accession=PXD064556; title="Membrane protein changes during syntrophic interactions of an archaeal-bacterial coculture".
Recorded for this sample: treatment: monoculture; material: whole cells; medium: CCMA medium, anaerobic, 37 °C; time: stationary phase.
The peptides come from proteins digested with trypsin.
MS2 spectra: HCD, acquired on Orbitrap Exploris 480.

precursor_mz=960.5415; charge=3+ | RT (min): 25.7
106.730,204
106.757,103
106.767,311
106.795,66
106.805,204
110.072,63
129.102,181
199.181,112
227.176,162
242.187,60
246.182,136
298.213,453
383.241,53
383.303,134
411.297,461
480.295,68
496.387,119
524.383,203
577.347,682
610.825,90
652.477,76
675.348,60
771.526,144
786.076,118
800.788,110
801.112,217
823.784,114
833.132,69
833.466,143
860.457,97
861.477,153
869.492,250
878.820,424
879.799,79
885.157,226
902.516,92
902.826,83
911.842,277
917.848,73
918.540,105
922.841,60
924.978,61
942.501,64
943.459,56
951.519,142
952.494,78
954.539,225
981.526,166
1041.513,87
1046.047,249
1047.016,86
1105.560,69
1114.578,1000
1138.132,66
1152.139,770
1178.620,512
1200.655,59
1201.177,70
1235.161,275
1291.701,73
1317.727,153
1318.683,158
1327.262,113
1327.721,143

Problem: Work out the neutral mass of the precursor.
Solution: That works out to 2878.603 Da: (m/z − 1.00728) × 3.

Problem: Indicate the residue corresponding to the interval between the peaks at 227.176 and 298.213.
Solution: Here the gap is 71.037, a match for alanine (A) with its residue mass of 71.037.

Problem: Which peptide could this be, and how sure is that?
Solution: LLALLKHELEIKEEATERGEPPHVK
Reliability: 99%
Also possible: none

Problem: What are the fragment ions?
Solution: 110.072 (immonium H) | 129.102 (y1-H2O+) | 199.181 (a2+) | 227.176 (b2+) | 242.187 (LK internal) | 246.182 (y2+) | 298.213 (b3+) | 383.241 (y3+) | 383.303 (a4+) | 411.297 (b4+) | 480.295 (y4+) | 496.387 (a5+) | 524.383 (b5+) | 577.347 (y5+) | 610.825 (y11++) | 652.477 (b6+) | 675.348 (y12++) | 771.526 (b7-H2O+) | 860.457 (y15++) | 861.477 (y22+++) | 885.157 (y23+++) | 922.841 (y24+++) | 924.978 (y16++) | 954.539 (prec-H2O+++) | 981.526 (y17++) | 1046.047 (y18++) | 1105.560 (y19-H2O++) | 1114.578 (y19++) | 1152.139 (b20++) | 1178.620 (y20++) | 1200.655 (b21++) | 1235.161 (y21++) | 1291.701 (y22++) | 1317.727 (b23++)